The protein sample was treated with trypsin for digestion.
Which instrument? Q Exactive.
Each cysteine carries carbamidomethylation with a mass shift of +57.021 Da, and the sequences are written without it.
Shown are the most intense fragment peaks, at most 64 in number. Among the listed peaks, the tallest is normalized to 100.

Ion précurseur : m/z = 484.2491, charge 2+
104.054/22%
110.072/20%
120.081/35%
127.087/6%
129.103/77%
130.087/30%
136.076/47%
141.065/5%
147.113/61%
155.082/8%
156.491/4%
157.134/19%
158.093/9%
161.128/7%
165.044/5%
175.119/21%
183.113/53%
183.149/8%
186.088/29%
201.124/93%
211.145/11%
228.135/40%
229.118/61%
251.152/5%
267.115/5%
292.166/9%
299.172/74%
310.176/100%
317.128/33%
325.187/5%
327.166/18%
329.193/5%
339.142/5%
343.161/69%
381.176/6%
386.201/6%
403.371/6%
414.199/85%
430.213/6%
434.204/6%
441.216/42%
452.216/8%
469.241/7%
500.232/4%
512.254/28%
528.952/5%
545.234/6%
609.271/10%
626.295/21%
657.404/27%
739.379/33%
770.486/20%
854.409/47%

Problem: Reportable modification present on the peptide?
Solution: No, none to report.

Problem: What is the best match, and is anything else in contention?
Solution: IDLNAMYK
How sure: very high, 99%

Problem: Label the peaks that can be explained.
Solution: 104.054 is imm. M | 129.103 is y1-H2O | 130.087 is y1-NH3 | 136.076 is imm. Y | 147.113 is y1 | 158.093 is internal NA-CO | 186.088 is internal NA | 201.124 is a2 | 228.135 is internal LN | 229.118 is b2 | 292.166 is y2-H2O | 299.172 is internal LNA | 310.176 is y2 | 317.128 is internal NAM | 343.161 is internal DLN | 414.199 is internal DLNA | 430.213 is internal LNAM | 441.216 is y3 | 512.254 is y4 | 609.271 is y5-NH3 | 626.295 is y5 | 739.379 is y6 | 854.409 is y7

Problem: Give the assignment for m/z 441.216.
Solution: The peak at m/z 441.216 comes from y3, that is, the last 3 residues (MYK), charge 1+.

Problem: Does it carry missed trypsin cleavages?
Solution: There are none.